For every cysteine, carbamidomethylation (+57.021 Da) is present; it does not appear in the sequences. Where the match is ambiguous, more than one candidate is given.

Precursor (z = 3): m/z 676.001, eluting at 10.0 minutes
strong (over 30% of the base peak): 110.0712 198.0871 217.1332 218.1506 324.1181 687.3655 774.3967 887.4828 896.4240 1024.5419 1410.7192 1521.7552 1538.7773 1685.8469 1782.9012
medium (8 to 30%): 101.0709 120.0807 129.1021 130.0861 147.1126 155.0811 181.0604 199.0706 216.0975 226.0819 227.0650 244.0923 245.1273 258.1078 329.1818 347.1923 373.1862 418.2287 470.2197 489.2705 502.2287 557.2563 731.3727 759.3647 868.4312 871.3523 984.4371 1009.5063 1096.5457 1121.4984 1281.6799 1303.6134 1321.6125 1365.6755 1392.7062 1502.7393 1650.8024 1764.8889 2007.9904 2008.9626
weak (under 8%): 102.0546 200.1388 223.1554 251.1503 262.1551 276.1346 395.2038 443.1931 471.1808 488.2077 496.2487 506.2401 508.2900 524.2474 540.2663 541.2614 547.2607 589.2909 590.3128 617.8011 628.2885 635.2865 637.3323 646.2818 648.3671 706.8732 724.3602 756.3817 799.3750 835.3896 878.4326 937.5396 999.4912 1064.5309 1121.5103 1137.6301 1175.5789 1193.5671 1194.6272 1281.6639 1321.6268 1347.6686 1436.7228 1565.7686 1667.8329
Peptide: QDPFQESGLHLSPTAAEAK [very strong]
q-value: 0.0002 | Residues whose order the peaks leave open: Q1-D2, S7-G8
Fragment annotation:
147.1126  y1
218.1506  y2
347.1923  y3
418.2287  y4
489.2705  y5
590.3128  y6
687.3655  y7
774.3967  y8
887.4828  y9
1024.5419  y10
1137.6301  y11
1281.6799  y13
1410.7192  y14
1538.7773  y15
1685.8469  y16
1782.9012  y17
244.0923  b2
129.1021  y1-H2O
130.0861  y1-NH3
200.1388  y2-H2O
329.1818  y3-H2O
756.3817  y8-H2O
1392.7062  y14-H2O
1521.7552  y15-NH3
1667.8329  y16-H2O
1764.8889  y17-H2O
226.0819  b2-H2O
227.0650  b2-NH3
324.1181  b3-NH3
871.3523  b8-H2O
984.4371  b9-H2O
1121.4984  b10-H2O
617.8011  b11-H2O++
1321.6125  b12-H2O
101.0709  a1
216.0975  a2
217.1332  int(PF-CO)
223.1554  int(LH-CO)
245.1273  int(PF)
251.1503  int(LH)
258.1078  int(QE)
276.1346  int(FQ)
373.1862  int(PFQ)
395.2038  int(SGLH)
502.2287  int(PFQE)
541.2614  int(PTAAEA)
646.2818  int(PFQESG)
102.0546  immonium E
110.0712  immonium H
120.0807  immonium F

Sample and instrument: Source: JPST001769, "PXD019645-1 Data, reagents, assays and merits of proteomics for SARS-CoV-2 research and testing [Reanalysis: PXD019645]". The digesting enzyme was trypsin. Recorded on Orbitrap Fusion Lumos.